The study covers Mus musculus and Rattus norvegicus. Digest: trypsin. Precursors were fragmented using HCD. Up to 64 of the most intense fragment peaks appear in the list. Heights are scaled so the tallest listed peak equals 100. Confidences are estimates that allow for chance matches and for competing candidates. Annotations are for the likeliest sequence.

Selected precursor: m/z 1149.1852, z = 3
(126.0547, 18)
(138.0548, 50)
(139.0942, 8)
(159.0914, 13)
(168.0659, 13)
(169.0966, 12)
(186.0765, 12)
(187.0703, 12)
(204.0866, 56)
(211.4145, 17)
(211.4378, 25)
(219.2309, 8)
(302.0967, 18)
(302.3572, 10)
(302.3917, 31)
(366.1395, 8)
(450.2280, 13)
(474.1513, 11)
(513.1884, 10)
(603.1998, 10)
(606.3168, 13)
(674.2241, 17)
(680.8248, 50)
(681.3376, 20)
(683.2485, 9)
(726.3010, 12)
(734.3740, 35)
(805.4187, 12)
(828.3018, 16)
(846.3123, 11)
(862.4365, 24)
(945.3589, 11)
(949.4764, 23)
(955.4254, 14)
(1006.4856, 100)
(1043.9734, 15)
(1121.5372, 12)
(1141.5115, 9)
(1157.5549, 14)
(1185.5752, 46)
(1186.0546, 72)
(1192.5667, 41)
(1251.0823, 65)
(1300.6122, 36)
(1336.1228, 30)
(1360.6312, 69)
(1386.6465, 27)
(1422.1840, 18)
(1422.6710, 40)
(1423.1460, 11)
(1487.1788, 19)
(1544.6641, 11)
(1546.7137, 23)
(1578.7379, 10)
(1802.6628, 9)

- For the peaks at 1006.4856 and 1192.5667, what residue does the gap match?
  Subtraction gives 186.0811, which matches the residue mass of tryptophan (W) (186.0793).

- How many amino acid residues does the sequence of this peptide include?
  The peptide has 36 residues.

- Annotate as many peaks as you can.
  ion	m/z
y4	450.2280
y6 +GV	606.3168
y8 +GA	734.3740
y9 +A	805.4187
y10 +G	862.4365
y11 +S	949.4764
y12 +G	1006.4856
y13 +W	1192.5667
y15^2 +PA	680.8248
y17 +GE	1546.7137
y23^2	1121.5372
y25^2 +GA	1185.5752
y26^2 +M	1251.0823
y27^2 +V	1300.6122
y28^2 +A	1336.1228
y29^2 +T	1386.6465
y30^2 +A	1422.1840
b5	474.1513
b6 +E	603.1998
b7 +A	674.2241
b9 +TA	846.3123
b10 +V	945.3589
b9-H2O	828.3018
PA internal	169.0966
GE internal	187.0703
DGE internal	302.0967
imm W	159.0914
y15^2 13C	681.3376
y30^2 13C	1422.6710

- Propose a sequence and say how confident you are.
  GDGEDEATAVMGARPAQQDGEPAWGSGAGAGVTSSR
How sure: 99%
Alternatives: -

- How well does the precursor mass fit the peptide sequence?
  Since the calculated m/z is 1149.1818, the error works out to +2.9 ppm.

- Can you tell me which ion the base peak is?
  That's y12 at m/z 1006.4856, in other words the last 12 residues (GSGAGAGVTSSR), charge 1+.

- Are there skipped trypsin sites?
  No.